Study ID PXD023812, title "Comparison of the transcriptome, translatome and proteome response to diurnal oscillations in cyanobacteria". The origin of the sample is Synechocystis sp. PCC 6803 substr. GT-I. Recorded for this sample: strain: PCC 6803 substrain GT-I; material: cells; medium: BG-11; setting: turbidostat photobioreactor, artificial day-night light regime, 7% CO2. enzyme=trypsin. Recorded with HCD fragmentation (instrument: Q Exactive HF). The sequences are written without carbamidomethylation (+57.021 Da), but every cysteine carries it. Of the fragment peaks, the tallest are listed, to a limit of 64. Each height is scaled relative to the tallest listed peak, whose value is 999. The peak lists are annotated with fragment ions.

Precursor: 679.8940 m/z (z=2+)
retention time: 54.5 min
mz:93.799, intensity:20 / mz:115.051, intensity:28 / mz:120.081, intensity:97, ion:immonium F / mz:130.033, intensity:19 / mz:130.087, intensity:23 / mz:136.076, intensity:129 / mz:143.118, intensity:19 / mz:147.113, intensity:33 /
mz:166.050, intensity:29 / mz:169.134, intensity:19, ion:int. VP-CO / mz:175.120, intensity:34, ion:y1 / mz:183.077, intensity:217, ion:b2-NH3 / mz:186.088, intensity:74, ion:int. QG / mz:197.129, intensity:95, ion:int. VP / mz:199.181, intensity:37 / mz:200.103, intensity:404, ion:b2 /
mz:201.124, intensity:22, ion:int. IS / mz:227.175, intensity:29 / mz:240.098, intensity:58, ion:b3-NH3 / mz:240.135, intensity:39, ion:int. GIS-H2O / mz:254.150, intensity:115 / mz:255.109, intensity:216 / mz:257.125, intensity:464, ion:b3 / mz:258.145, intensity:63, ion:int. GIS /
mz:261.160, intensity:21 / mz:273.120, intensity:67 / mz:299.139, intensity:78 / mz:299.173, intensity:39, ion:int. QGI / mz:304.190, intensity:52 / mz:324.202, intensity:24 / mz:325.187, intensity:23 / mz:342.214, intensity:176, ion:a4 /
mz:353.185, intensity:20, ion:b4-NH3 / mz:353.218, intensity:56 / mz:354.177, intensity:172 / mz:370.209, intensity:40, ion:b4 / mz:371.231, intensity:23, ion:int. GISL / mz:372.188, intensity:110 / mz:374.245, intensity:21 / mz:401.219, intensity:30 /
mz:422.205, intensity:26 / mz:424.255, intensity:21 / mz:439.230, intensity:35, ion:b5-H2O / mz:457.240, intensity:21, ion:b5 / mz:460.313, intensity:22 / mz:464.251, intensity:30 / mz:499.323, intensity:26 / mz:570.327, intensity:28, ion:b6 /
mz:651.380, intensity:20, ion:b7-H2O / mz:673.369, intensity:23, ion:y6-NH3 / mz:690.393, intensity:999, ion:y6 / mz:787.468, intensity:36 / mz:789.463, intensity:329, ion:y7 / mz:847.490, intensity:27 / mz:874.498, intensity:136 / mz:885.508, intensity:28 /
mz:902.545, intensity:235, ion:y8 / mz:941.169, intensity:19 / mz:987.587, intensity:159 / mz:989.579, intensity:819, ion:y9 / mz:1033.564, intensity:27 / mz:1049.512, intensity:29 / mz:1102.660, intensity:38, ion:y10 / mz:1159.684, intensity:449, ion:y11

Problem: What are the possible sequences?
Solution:
1) AQGISLVPISAFR | very strong, 99%

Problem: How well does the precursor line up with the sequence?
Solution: Referenced to the computed m/z of 679.8932, the error is +1.2 ppm.

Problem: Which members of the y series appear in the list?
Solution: y1, y6, y7, y8, y9, y10 and y11.